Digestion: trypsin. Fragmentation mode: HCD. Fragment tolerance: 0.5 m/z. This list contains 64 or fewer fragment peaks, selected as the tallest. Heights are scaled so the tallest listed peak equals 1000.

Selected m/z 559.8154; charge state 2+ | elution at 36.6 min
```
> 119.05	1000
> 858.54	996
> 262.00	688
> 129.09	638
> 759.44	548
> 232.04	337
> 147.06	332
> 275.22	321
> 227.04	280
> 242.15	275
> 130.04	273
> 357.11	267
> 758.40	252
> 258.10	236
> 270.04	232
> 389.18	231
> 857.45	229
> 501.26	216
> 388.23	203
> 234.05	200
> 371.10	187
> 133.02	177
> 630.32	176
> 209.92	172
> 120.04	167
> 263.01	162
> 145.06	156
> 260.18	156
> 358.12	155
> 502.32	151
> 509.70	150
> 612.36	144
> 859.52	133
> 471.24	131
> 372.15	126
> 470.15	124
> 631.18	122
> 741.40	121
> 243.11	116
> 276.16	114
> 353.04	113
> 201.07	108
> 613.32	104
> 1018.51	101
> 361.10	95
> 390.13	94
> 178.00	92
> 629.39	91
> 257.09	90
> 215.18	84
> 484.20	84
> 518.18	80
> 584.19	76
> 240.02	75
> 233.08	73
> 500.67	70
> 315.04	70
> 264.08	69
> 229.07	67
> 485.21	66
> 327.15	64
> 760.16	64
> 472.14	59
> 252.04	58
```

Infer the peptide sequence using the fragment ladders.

Since the precursor at m/z 559.8154 has charge 2+, its neutral mass is 1117.616 Da.

y series, reading in from the C-terminus, initial value water plus a proton (19.018):
y1 147.06: +128.04 = K/Q
y2 275.22: +128.16 = K/Q
y3 388.23: +113.01 = L/I
y4 501.26: +113.03 = L/I
y5 629.39: +128.13 = K/Q
y6 758.40: +129.01 = E
y7 857.45: +99.05 = V
The last y ion falls 261.17 short of MH+, which corresponds to a mass that would fit C(+57.02) + T, or F + N, or M(+15.99) + N

For the b series, read from the N-terminus and start from a proton (1.007):
b2 262.00: +260.99 = a mass that would fit C(+57.02) + T, or F + N, or M(+15.99) + N
b3 361.10: +99.10 = V

So far the sequence reads {260.99}VE(K/Q)LL(K/Q)(K/Q), with masses in place of the unread parts. L stands for leucine or isoleucine, which have the same mass.

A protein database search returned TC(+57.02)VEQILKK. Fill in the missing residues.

The gap of 260.99 is TC(+57.02), calculated 261.078.
Peptide mass: 1117.617 Da (calculated).

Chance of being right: 0.99
Fragment ions: 129.09 (y1-H2O), 147.06 (y1), 234.05 (a2), 257.09 (y2-H2O), 258.10 (y2-NH3), 262.00 (b2), 275.22 (y2), 315.04 (y5++), 361.10 (b3), 388.23 (y3), 501.26 (y4), 612.36 (y5-NH3), 629.39 (y5), 741.40 (y6-NH3), 758.40 (y6), 857.45 (y7)